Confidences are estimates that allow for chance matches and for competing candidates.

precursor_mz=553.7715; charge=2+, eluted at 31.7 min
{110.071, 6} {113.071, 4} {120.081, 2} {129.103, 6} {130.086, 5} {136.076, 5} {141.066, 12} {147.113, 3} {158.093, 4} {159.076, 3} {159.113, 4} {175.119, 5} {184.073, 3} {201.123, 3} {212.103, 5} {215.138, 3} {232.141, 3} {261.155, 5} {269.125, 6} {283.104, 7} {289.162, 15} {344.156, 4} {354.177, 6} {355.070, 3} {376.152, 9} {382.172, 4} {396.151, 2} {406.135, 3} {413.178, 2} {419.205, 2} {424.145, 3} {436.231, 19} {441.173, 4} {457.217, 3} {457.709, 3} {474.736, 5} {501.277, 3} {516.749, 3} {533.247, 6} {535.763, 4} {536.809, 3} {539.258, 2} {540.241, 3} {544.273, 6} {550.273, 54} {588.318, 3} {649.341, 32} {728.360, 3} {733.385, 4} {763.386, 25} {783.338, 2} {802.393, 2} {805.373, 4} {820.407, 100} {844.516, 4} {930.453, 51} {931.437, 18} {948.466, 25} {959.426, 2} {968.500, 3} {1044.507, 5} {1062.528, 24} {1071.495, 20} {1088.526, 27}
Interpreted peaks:
120.08 → imm. F
141.07 → b2-H2O
158.09 → y1-NH3
159.08 → b2
175.12 → y1
232.14 → y2
269.13 → b3-H2O
289.16 → y3
344.16 → b4
419.21 → y4-NH3
436.23 → y4
441.17 → b5-NH3
474.74 → y9++
516.75 → y10-NH3++
533.25 → y5-NH3
539.26 → b6-H2O
540.24 → b6-NH3
550.27 → y5
649.34 → y6
763.39 → y7
820.41 → y8
931.44 → y9-NH3
948.47 → y9
Possible peptides:
- GTQGNVNFGGR 0.99
Molecular formula: C45H71N17O16 | Calculated mass: 1105.5265 Da | Mass error: +1.8 ppm | Share of listed intensity explained: 57% | Backbone bonds with an ion: 9 of 10 | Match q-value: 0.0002 | From protein: Tyrosine-protein kinase SYK (SYK, P43405) | Species: Homo sapiens

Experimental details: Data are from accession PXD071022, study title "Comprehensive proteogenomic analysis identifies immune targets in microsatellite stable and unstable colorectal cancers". Sample species: Homo sapiens. Sample conditions: material: primary tumor tissue (colon); clinical group: colorectal adenocarcinoma; extract: HLA class I peptides (W6/32 immunoprecipitation). Protease treatment was omitted before the peptides were measured. The measurements were made on Orbitrap Ascend.